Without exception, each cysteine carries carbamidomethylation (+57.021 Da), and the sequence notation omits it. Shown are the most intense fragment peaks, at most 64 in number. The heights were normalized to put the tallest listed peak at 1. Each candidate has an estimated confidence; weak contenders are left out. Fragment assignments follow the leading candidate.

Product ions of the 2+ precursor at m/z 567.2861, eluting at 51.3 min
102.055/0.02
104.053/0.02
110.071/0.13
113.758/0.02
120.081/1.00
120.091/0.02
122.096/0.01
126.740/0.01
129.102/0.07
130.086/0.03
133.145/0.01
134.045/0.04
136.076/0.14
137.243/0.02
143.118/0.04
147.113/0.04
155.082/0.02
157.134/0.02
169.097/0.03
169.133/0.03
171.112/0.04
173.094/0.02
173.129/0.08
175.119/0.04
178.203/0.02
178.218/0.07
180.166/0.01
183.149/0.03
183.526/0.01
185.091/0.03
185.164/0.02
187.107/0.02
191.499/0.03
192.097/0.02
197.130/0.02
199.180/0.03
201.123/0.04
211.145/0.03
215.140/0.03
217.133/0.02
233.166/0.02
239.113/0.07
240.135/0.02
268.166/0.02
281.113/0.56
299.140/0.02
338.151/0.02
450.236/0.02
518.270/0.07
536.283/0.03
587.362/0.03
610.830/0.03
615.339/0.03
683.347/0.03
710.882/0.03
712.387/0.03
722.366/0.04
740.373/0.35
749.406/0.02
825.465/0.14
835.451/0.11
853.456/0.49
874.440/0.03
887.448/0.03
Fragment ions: 134.045 (y1), 281.113 (y2), 239.113 (b2), 536.283 (b5), 683.347 (b6), 740.373 (b7), 853.456 (b8), 518.270 (b5-H2O), 722.366 (b7-H2O), 835.451 (b8-H2O), 712.387 (a7), 825.465 (a8), 143.118 (int(GI-CO)), 171.112 (int(GI)), 173.129 (int(SI-CO)), 185.091 (int(PS)), 201.123 (int(SI)), 110.071 (immonium H), 120.081 (immonium F)
Plausible peptides:
1. THPSIFGIFD [0.99]
Molecular formula: C54H76N12O15
Calculated mass: 1132.5553 Da
Precursor mass error: +2.1 ppm
Intensity explained: 73%
Bond coverage: 6 of 9
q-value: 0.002
Precursor neutral mass: 1132.558 Da
Cleavage: one end was not made by the enzyme
Residues the ladder does not order: T1-H2, P3-I5

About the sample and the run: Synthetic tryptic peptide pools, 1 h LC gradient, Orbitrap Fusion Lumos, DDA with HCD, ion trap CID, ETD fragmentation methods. Conditions of this sample: run type: standard; material: synthetic tryptic peptide pool. Acquired with HCD fragmentation. Source: synthetic peptides.